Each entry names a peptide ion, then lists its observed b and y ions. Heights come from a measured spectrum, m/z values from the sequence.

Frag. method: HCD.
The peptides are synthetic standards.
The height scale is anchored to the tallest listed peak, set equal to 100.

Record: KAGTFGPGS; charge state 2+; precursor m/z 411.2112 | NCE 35
106.050 77 y1
163.071 30 y2
200.139 8 b2
253.142 2 b5 2+
257.161 9 b3
260.124 78 y3
281.653 3 b6 2+
317.146 24 y4
330.179 7 b7 2+
358.208 9 b4
358.690 5 b8 2+
464.214 10 y5
505.277 10 b5
562.298 100 b6
565.262 2 y6
622.283 1 y7
659.351 1 b7
716.373 11 b8

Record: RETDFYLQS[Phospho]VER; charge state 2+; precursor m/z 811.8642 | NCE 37
175.119 100 y1
304.162 13 y2
387.199 6 b3
403.230 12 y3
502.226 99 b4
649.294 17 b5
925.441 37 b7
1053.500 12 b8

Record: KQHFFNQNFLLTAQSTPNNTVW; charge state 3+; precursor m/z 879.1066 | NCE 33
205.097 100 y1
257.161 6 b2
304.166 32 y2
394.220 12 b3
401.703 2 b6 2+
465.733 8 b7 2+
519.256 1 y4
522.754 35 b8 2+
541.288 10 b4
596.288 74 b9 2+
633.299 1 y5
652.830 60 b10 2+
688.357 10 b5
709.372 33 b11 2+
730.352 13 y6
759.896 20 b12 2+
795.415 11 b13 2+
802.399 8 b6
831.400 2 y7
859.444 10 b14 2+
902.960 4 b15 2+
930.458 8 b7
953.484 5 b16 2+
1044.501 8 b8
1046.490 3 y9
1166.577 2 b20 2+
1191.569 12 b9
1304.653 11 b10
1417.738 5 b11

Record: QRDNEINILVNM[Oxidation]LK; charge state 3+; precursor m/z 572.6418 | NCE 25
147.113 5 y1
260.197 2 y2
310.675 2 y5 2+
322.143 14 b5 2+
367.217 8 y6 2+
378.685 9 b6 2+
407.232 3 y3
423.760 3 y7 2+
435.707 50 b7 2+
480.781 3 y8 2+
492.249 35 b8 2+
514.237 2 b4
521.275 33 y4
548.791 5 b9 2+
620.344 100 y5
643.279 66 b5
728.864 2 b12 2+
733.428 94 y6
756.363 29 b6
846.512 21 y7
870.406 56 b7
960.555 31 y8
983.490 22 b8
1096.575 2 b9

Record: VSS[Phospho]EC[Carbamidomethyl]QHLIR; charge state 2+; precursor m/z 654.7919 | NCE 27
175.119 90 y1
187.108 24 b2
288.203 72 y2
333.706 4 y5 2+
354.106 7 b3
401.287 65 y3
413.721 16 y6 2+
478.243 85 y7 2+
538.346 85 y4
561.742 60 y8 2+
605.258 45 y9 2+
666.405 67 y5
826.435 70 y6
908.297 16 b7
955.478 100 y7
1021.381 16 b8
1122.476 17 y8
1134.465 24 b9

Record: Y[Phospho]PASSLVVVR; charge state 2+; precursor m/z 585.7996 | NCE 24
175.119 14 y1
274.187 16 y2
341.090 59 b2
373.256 33 y3
412.127 43 b3
415.758 3 y8 2+
464.285 91 y9 2+
472.324 25 y4
499.159 26 b4
585.408 12 y5
672.440 64 y6
699.275 9 b6
759.472 100 y7
798.343 15 b7
830.509 62 y8
897.412 8 b8
927.562 3 y9
996.480 7 b9

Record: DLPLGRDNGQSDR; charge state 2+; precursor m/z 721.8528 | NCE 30
175.119 12 y1
326.171 1 b3
607.797 10 y11 2+
652.378 2 b6
664.339 100 y12 2+
676.301 9 y6
767.405 6 b7
791.328 2 y7
1066.528 1 b10
1153.560 2 b11
1268.587 8 b12

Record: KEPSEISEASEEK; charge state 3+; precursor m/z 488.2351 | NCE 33
147.113 15 y1
246.619 1 y4 2+
258.145 27 b2
276.155 24 y2
282.137 1 y5 2+
286.140 2 b5 2+
355.198 2 b3
386.198 5 b7 2+
390.175 3 y7 2+
405.198 7 y3
442.230 8 b4
492.230 36 y4
563.267 69 y5
571.272 100 b5
594.275 1 b11 2+
603.280 1 y11 2+
684.356 21 b6
692.310 33 y6
771.388 5 b7
779.342 66 y7
892.426 3 y8
900.431 4 b8

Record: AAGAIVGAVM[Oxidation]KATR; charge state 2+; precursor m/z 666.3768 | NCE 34
143.081 8 b2
175.119 8 y1
200.103 54 b3
271.140 100 b4
276.167 4 y2
347.204 6 y3
384.224 29 b5
396.723 2 y7 2+
425.234 11 y8 2+
474.768 19 y9 2+
475.299 7 y4
483.293 4 b6
531.310 10 y10 2+
540.314 2 b7
566.829 3 y11 2+
595.340 9 y12 2+
611.351 2 b8
622.334 7 y5
630.858 3 y13 2+
721.403 8 y6
792.440 8 y7
849.461 68 y8
948.530 53 y9
1061.614 14 y10
1132.651 1 y11
1189.672 2 y12

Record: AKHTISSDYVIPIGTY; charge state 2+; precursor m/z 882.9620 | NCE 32
182.081 22 y1
200.139 3 b2
283.129 11 y2
337.198 3 b3
340.150 10 y3
420.714 1 b8 2+
438.246 5 b4
453.234 4 y4
502.246 8 b9 2+
550.287 100 y5
551.780 10 b10 2+
608.322 4 b11 2+
638.362 4 b6
656.848 3 b12 2+
663.371 8 y6
725.394 2 b7
840.421 8 b8
1003.484 12 b9
1102.553 29 b10
1215.637 38 b11
1425.774 1 b13